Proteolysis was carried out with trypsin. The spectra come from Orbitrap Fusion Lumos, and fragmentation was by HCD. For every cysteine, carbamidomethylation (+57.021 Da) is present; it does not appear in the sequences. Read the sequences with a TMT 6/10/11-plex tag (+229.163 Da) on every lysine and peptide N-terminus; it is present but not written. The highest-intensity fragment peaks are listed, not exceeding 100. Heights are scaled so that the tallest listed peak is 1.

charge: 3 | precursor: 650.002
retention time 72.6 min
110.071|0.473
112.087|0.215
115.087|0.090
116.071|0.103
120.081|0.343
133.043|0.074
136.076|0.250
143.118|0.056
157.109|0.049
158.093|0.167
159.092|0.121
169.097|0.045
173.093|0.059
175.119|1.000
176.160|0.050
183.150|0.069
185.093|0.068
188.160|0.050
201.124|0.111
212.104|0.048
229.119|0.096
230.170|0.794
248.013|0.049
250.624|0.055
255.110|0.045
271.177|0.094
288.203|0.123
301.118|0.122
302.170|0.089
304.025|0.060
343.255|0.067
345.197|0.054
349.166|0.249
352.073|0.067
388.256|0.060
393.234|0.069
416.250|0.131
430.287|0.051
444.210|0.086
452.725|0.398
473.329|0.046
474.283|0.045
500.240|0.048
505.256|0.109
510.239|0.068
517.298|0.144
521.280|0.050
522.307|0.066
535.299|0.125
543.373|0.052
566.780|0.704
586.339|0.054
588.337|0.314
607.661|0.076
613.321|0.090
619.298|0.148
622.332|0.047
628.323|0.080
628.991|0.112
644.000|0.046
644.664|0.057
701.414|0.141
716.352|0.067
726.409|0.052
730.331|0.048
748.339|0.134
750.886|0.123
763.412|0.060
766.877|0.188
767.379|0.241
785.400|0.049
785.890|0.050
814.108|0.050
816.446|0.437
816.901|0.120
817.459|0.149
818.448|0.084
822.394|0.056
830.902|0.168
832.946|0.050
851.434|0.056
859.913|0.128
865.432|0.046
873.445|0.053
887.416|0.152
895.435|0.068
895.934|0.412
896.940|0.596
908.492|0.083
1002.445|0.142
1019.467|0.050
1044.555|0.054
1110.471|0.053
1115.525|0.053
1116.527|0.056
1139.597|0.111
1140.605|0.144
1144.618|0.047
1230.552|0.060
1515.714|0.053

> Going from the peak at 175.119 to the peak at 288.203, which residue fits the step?
The two peaks differ by 113.084; this matches leucine or isoleucine (L/I), residue mass 113.084.

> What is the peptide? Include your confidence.
WTALDLDRENGCIR (0.99)

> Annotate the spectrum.
  112.09 Imm-R-17
  133.04 Imm-C(cam)
  157.11 y1-18
  158.09 y1-17
  159.09 Imm-W
  173.09 int TA
  175.12 y1
  201.12 int LD-28
  229.12 int LD
  230.17 intact tag
  271.18 y2-17
  288.20 y2
  301.12 int ENG
  388.26 a1
  416.25 b1
  444.21 y7-17^2+
  452.73 y7^2+
  500.24 int DLDR
  505.26 y4
  510.24 y8^2+
  517.30 b2
  566.78 y9^2+
  588.34 b3
  619.30 y5
  644.00 prec-18^3+
  701.41 b4
  716.35 y12^2+
  730.33 y6-18
  748.34 y6
  750.89 b11^2+
  766.88 y13^2+
  767.38 y13^2+ isotope
  816.45 b5
  817.46 b5 isotope
  818.45 b5 2nd isotope
  822.39 b12-17^2+
  830.90 b12^2+
  1002.45 y8-17
  1019.47 y8
  1044.56 b7
  1115.53 y9-17
  1116.53 y9-17 isotope
  1230.55 y10-17
  1515.71 y13-17

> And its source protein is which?
Dihydroxy-acid dehydratase (ilvD, Q31QL1), residues 398 to 411.

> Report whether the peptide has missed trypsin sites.
After R8; 1 in total.